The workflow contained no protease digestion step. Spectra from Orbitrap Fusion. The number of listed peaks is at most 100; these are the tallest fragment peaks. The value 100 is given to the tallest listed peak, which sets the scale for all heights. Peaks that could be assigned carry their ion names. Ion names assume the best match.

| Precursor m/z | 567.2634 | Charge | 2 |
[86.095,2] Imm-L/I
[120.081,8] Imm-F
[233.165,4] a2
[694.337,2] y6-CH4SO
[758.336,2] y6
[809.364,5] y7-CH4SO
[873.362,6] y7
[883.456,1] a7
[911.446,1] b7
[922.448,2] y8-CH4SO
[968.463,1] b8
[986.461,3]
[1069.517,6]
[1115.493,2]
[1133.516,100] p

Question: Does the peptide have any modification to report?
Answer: Yes. Modification(s): oxidation on M9.

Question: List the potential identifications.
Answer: FLDNQRHGM[+15.9949]
ID confidence: secure

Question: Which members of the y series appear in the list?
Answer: y6 and y7.

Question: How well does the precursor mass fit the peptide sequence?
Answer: Compared with the calculated m/z (567.2615), the error amounts to +3.4 ppm.

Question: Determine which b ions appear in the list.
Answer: b7 and b8.

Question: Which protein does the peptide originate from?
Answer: Serine/threonine-protein kinase N2 (PKN2, Q16513), residues 454 to 462.